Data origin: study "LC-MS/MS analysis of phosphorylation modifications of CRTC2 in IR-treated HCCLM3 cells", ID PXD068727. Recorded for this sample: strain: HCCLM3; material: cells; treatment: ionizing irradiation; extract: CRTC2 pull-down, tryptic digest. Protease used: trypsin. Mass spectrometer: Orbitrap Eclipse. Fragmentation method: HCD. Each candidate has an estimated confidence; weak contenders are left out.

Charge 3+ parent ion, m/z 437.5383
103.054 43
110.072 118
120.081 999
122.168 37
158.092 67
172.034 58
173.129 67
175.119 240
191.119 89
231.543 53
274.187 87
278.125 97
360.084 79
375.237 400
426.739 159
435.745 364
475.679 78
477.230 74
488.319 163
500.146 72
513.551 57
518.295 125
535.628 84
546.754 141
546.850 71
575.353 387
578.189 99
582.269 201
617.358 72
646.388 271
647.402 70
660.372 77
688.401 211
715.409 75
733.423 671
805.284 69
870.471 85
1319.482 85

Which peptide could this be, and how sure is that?
FAC(cys)HSASLTVR
Probability correct: 0.90

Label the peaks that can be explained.
175.119 [y1], 274.187 [y2], 375.237 [y3], 488.319 [y4], 575.353 [y5], 646.388 [y6], 733.423 [y7], 870.471 [y8], 435.745 [y8^2+], 546.754 [y9^2+], 582.269 [y10^2+], 578.189 [b4], 158.092 [y1-NH3], 715.409 [y7-H2O], 426.739 [y8-H2O^2+], 805.284 [b7-H2O], 191.119 [a2], 110.072 [H immonium], 120.081 [F immonium]

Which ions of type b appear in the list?
b4.

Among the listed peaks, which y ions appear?
y1, y2, y3, y4, y5, y6, y7, y8, y9 and y10.

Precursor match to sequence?
theoretical_mz=437.5375; error=+1.8 ppm.

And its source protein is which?
Non-POU domain-containing octamer-binding protein (NONO, Q15233), residues 143 to 153.